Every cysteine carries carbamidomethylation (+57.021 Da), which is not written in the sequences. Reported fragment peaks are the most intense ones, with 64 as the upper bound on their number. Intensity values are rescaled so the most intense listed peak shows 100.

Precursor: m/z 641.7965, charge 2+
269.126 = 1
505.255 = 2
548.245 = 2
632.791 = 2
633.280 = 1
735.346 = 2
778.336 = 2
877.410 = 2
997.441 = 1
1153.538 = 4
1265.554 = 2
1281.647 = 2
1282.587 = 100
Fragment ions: b2-NH3 at 269.13, y4 at 505.26, b4 at 548.25, prec-H2O^2 at 632.79, prec-NH3^2 at 633.28, y6 at 735.35, b6 at 778.34, b7 at 877.41, y8 at 997.44, y9 at 1153.54, prec at 1282.59
Best hit: ERFDTEVCAR
Confidence: near certain, 99%
Elemental formula: C52H83N17O19S
Calculated mass: 1281.5772 Da
Precursor error: +1.0 ppm
Bonds covered: 5 of 9
From protein: NAD-specific glutamate dehydrogenase GdhZ (gdhZ, A0A0H3C571)
Residues whose order the peaks leave open: F3-D4, T5-E6, C8-R10

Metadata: The origin of the sample is Caulobacter vibrioides NA1000. Sample conditions: strain: NA1000; material: whole cells. The proteins underwent trypsin digestion. Tandem mass spectra were obtained on timsTOF Pro.